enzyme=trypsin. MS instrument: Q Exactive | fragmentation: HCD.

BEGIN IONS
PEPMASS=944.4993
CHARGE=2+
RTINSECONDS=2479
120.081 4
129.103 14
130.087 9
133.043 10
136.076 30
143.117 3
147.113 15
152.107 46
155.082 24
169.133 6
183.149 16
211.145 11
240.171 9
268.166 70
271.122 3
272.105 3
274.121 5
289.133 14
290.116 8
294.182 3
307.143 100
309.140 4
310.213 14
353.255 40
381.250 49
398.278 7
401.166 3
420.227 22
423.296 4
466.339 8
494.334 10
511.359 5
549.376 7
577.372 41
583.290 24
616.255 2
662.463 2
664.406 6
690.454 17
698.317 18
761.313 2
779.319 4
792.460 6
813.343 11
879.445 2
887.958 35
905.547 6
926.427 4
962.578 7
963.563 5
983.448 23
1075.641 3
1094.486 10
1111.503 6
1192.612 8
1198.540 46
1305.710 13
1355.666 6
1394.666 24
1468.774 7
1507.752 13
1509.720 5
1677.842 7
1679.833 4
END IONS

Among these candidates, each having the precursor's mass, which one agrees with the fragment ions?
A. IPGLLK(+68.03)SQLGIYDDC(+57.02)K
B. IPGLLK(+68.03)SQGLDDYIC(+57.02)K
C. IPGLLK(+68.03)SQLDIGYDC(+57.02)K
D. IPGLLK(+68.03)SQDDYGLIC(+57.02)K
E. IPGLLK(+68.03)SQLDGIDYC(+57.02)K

Choose B, IPGLLK(+68.03)SQGLDDYIC(+57.02)K.

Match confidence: 99%
Labelled peaks:
* 129.103 = y1-H2O+
* 130.087 = y1-NH3+
* 133.043 = immonium C(cam)
* 136.076 = immonium Y
* 147.113 = y1+
* 155.082 = internal-PG
* 183.149 = a2+
* 211.145 = b2+
* 240.171 = a3+
* 268.166 = b3+
* 274.121 = internal-IC(+57.02)
* 289.133 = y2-H2O+
* 290.116 = y2-NH3+
* 307.143 = y2+
* 310.213 = internal-LK(+68.03)
* 353.255 = a4+
* 381.250 = b4+
* 401.166 = internal-GLDD
* 420.227 = y3+
* 423.296 = internal-LLK(+68.03)
* 466.339 = a5+
* 494.334 = b5+
* 577.372 = internal-PGLLK(+68.03)
* 583.290 = y4+
* 662.463 = a6+
* 664.406 = internal-PGLLK(+68.03)S
* 690.454 = b6+
* 698.317 = y5+
* 813.343 = y6+
* 879.445 = y15-NH3++
* 887.958 = y15++
* 905.547 = b8+
* 926.427 = y7+
* 962.578 = b9+
* 983.448 = y8+
* 1075.641 = b10+
* 1094.486 = y9-NH3+
* 1111.503 = y9+
* 1198.540 = y10+
* 1305.710 = b12+
* 1394.666 = y11+
* 1468.774 = b13+
* 1507.752 = y12+
* 1677.842 = y14+